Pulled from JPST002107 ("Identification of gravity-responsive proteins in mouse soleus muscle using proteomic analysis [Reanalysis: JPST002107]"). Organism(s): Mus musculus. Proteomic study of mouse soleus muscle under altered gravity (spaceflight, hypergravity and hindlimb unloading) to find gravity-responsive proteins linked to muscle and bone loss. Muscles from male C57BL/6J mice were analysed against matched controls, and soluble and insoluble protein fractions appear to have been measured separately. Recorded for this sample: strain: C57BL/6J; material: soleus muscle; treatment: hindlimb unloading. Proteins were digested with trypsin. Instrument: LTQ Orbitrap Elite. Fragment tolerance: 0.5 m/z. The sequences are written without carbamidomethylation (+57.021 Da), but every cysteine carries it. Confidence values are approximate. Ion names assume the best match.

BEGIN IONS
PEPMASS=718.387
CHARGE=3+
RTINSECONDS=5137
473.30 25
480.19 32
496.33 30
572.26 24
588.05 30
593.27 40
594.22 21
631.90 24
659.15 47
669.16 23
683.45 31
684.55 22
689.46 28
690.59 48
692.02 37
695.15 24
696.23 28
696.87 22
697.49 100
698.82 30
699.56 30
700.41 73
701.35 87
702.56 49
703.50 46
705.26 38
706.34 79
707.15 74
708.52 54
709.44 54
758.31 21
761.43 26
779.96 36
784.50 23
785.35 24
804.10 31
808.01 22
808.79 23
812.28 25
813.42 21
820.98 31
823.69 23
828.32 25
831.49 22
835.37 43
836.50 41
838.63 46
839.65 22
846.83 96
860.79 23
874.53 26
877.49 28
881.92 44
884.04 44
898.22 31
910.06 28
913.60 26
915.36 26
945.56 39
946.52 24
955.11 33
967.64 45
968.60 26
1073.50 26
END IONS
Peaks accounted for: y6 = 709.44 | y7 = 838.63 | y8 = 967.64 | b8 = 945.56 | b13++ = 779.96 | b15++ = 898.22 | y4 = 496.33 | b6 or y13++ = 761.43 | b7 = 874.53 | y8 isotope = 968.60 | b9 = 1073.50 | b8++ = 473.30 | b8 isotope = 946.52 | y12++ = 696.87 | y7 isotope = 839.65
Candidates:
- QRFLSELAQLEENVHLAR, 0.99
PTMs: none; Calculated mass: 2152.1389 Da; Explained intensity: 21%; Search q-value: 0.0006; From protein: Myomesin 2 (Myom2, Q14BI5); Protein positions: 102-119